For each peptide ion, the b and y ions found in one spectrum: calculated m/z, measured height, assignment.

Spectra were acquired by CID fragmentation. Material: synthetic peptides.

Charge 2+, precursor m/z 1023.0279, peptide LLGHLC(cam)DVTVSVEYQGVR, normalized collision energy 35
421.256: 89 b4
459.267: 71 y4
505.260: 54 b9²⁺
534.340: 178 b5
598.311: 54 b11²⁺
618.833: 71 y11²⁺
622.331: 232 y5
647.845: 54 b12²⁺
676.346: 36 y12²⁺
694.370: 89 b6
712.366: 54 b13²⁺
751.373: 250 y6
756.362: 71 y13²⁺
793.898: 464 b14²⁺
809.397: 285 b7
812.904: 36 y14²⁺
850.442: 178 y7
857.927: 196 b15²⁺
881.433: 232 y15²⁺
886.438: 89 b16²⁺
908.466: 482 b8
909.944: 642 y16²⁺
935.972: 107 b17²⁺
937.474: 999 y8
966.486: 107 y17²⁺
1009.514: 161 b9
1036.542: 250 y9
1108.582: 268 b10
1137.590: 553 y10
1195.614: 54 b11
1236.658: 303 y11
1294.682: 71 b12
1351.685: 143 y12
1423.725: 143 b13
1511.716: 500 y13
1586.788: 54 b14
1624.800: 196 y14
1714.847: 54 b15
1870.937: 89 b17

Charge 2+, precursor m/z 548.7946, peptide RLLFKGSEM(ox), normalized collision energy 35
329.724: 235 b5²⁺
382.128: 999 y3
383.277: 118 b3
414.202: 59 y7²⁺
466.272: 235 b8²⁺
530.345: 235 b4
658.440: 235 b5
931.536: 118 b8

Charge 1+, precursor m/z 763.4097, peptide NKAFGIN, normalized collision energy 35
243.145: 30 b2
314.182: 50 b3
450.235: 50 y4
461.251: 150 b4
518.272: 100 b5
521.272: 90 y5
631.356: 999 b6
649.367: 100 y6

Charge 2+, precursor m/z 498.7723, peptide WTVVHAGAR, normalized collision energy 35
175.119: 160 y1
187.611: 60 y4²⁺
256.140: 200 y5²⁺
288.134: 130 b2
303.178: 160 y3
305.675: 120 y6²⁺
312.169: 200 b5²⁺
347.687: 30 b6²⁺
355.209: 220 y7²⁺
374.215: 330 y4
376.198: 30 b7²⁺
387.203: 70 b3
405.733: 230 y8²⁺
411.716: 380 b8²⁺
486.271: 999 b4
511.274: 460 y5
610.342: 509 y6
623.330: 140 b5
694.367: 120 b6
709.410: 400 y7
751.389: 20 b7
810.458: 70 y8
822.426: 50 b8

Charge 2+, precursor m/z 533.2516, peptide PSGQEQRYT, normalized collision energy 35
185.092: 155 b2
242.114: 55 b3
283.129: 111 y2
284.148: 22 y4²⁺
348.669: 22 y5²⁺
370.172: 200 b4
392.191: 400 b7²⁺
412.698: 44 y6²⁺
439.230: 389 y3
441.209: 144 y7²⁺
473.723: 999 b8²⁺
484.725: 333 y8²⁺
499.215: 300 b5
567.289: 611 y4
627.273: 189 b6
696.331: 744 y5
783.374: 189 b7
824.390: 155 y6
881.411: 888 y7
946.438: 67 b8
968.443: 677 y8

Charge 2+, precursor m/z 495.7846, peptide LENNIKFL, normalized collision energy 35
243.134: 430 b2
260.678: 20 y4²⁺
279.170: 579 y2
356.703: 20 b6²⁺
357.177: 60 b3
374.721: 50 y6²⁺
407.265: 509 y3
430.237: 260 b7²⁺
439.243: 80 y7²⁺
471.220: 120 b4
520.349: 140 y4
584.304: 529 b5
634.392: 130 y5
712.399: 320 b6
748.435: 999 y6
859.467: 360 b7
877.478: 110 y7

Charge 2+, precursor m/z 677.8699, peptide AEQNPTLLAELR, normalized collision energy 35
201.087: 30 b2
288.203: 140 y2
329.146: 110 b3
417.246: 220 y3
443.188: 290 b4
456.779: 10 y8²⁺
488.283: 450 y4
513.801: 30 y9²⁺
540.241: 80 b5
577.830: 619 y10²⁺
601.367: 559 y5
641.289: 90 b6
642.351: 40 y11²⁺
714.451: 80 y6
754.373: 170 b7
815.499: 80 y7
867.457: 240 b8
912.551: 999 y8
938.494: 140 b9
1026.594: 529 y9
1067.537: 80 b10
1154.653: 80 y10
1180.621: 70 b11

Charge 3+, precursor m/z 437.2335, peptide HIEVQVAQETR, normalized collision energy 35
175.119: 20 y1
267.138: 60 y4²⁺
276.167: 90 y2
302.656: 220 y5²⁺
304.164: 290 b5²⁺
352.190: 130 y6²⁺
353.698: 719 b6²⁺
380.193: 40 b3
389.216: 999 b7²⁺
405.209: 230 y3
416.220: 30 y7²⁺
453.246: 40 b8²⁺
479.261: 120 b4
517.767: 90 b9²⁺
533.268: 779 y4
568.291: 40 b10²⁺
604.305: 370 y5
607.320: 380 b5
703.373: 170 y6
706.388: 310 b6
777.425: 40 b7

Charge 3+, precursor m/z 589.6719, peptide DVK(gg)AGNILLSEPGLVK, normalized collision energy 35
215.103: 60 b2
246.181: 40 y2
365.211: 20 y7²⁺
406.717: 110 b7²⁺
421.753: 250 y8²⁺
457.241: 110 b3
463.259: 509 b8²⁺
478.295: 130 y9²⁺
513.340: 589 y5
519.801: 739 b9²⁺
528.278: 60 b4
534.837: 10 y10²⁺
563.317: 220 b10²⁺
620.369: 80 y12²⁺
627.838: 340 b11²⁺
642.382: 270 y6
655.888: 60 y13²⁺
699.342: 40 b6
704.875: 10 b13²⁺
729.414: 999 y7
761.417: 80 b14²⁺
776.956: 230 y14²⁺
810.951: 150 b15²⁺
812.426: 250 b7
826.491: 20 y15²⁺
842.498: 569 y8
925.510: 220 b8
955.582: 90 y9
1038.594: 20 b9

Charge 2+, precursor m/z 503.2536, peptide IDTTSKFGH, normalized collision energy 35
156.077: 42 y1
213.098: 14 y2
229.118: 153 b2
330.166: 55 b3
338.674: 28 y6²⁺
360.167: 83 y3
389.198: 999 y7²⁺
425.719: 194 b8²⁺
446.712: 500 y8²⁺
488.262: 166 y4
575.294: 278 y5
646.341: 28 b6
676.341: 222 y6
777.389: 430 y7
793.409: 28 b7
850.430: 83 b8
892.416: 97 y8

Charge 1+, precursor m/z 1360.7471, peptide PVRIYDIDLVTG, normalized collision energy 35
629.377: 20 b5
744.404: 599 b6
857.488: 60 b7
972.515: 999 b8
1085.599: 60 b9
1164.626: 10 y10
1184.667: 70 b10
1263.694: 20 y11
1285.715: 20 b11